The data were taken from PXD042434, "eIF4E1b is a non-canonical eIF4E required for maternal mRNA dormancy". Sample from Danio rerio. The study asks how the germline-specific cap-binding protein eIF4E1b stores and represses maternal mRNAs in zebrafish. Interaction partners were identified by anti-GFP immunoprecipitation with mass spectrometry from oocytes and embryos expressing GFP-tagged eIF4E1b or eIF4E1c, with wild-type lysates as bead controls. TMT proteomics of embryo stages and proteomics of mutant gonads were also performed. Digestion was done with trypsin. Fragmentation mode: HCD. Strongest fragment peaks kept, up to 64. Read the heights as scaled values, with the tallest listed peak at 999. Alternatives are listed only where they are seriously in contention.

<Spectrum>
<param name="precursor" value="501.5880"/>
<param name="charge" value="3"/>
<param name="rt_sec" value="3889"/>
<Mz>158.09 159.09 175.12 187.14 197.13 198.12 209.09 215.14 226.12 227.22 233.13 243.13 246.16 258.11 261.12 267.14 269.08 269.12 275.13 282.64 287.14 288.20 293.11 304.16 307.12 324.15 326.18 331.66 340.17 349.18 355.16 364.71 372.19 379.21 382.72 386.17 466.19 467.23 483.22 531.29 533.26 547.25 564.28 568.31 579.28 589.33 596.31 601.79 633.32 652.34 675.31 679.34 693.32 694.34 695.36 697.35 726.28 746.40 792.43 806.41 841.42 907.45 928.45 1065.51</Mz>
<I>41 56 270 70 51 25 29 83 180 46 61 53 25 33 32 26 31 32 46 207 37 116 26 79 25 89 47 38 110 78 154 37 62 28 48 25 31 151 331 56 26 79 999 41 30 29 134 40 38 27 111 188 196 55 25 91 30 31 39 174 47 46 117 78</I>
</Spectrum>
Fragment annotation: {"175.12": "y1 +R", "304.16": "y2 +E", "467.23": "y3 +Y", "564.28": "y4 +P", "282.64": "y4(2+)", "693.32": "y5 +E", "806.41": "y6 +L", "907.45": "y7 +T", "226.12": "b2 +PQ", "355.16": "b3 +E", "483.22": "b4 +Q", "596.31": "b5 +L", "697.35": "b6 +T", "158.09": "y1-17", "287.14": "y2-17", "547.25": "y4-17", "675.31": "y5-18", "209.09": "b2-17", "466.19": "b4-17", "579.28": "b5-17", "679.34": "b6-18", "792.43": "b7-18", "198.12": "a2", "568.31": "a5", "187.14": "internal LT-28", "197.13": "internal LT-18", "215.14": "internal LT", "233.13": "internal PY-28", "243.13": "internal LE", "258.11": "internal QE", "261.12": "internal PY", "293.11": "internal YE", "386.17": "internal QEQ"}
Top hit: PQEQLTLEPYER
Confidence: secure, 99%
Alternative assignments: none found
Modifications: none
Elemental formula: C66H103N17O23
Explained intensity: 73%
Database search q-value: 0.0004
Source protein: rRNA 2'-O-methyltransferase fibrillarin (fbl, Q7ZTZ4)
Protein positions: 289-300
Neutral mass: 1501.742 Da
Order not fixed by the main ion series: P1-Q2